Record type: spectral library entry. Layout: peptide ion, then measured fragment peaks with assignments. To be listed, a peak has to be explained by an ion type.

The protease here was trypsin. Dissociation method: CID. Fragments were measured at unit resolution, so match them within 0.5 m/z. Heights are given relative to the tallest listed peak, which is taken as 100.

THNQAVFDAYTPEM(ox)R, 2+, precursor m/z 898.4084
<peaks>
322.3 (11) <y2>
548.4 (100) <y4>
549.5 (12) <y4 13C>
552.4 (17) <b5>
634.3 (10) <b6-NH3>
649.4 (54) <y5>
650.3 (15) <y5 13C>
651.5 (33) <b6>
652.5 (10) <b6 13C>
798.4 (24) <b7>
812.4 (33) <y6>
883.4 (60) <y7>
884.4 (18) <y7 13C>
889.7 (69) <prec-H2O²⁺>
913.4 (37) <b8>
984.6 (17) <b9>
998.6 (22) <y8>
999.5 (10) <y8 13C>
1145.5 (68) <y9>
1146.5 (32) <y9 13C>
1147.5 (43) <b10>
1148.5 (20) <b10 13C>
1244.6 (26) <y10>
1248.5 (82) <b11>
1249.5 (33) <b11 13C>
1315.7 (19) <y11>
1443.6 (10) <y12>
1557.7 (43) <y13>
1558.6 (25) <y13 13C>
</peaks>
P(correct): 0.99

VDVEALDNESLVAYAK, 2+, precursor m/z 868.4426
<peaks>
381.3 (15) <y3>
452.3 (28) <y4>
551.4 (31) <y5>
627.4 (19) <b6>
742.5 (18) <b7>
751.6 (29) <y7>
752.7 (16) <y7 13C>
761.6 (20) <y14²⁺>
1109.8 (100) <y10>
1110.7 (47) <y10 13C>
1185.7 (19) <b11>
1222.8 (35) <y11>
1223.8 (16) <y11 13C>
1284.8 (17) <b12>
1293.8 (22) <y12>
1355.9 (16) <b13>
1518.8 (20) <b14>
</peaks>
P(correct): 0.99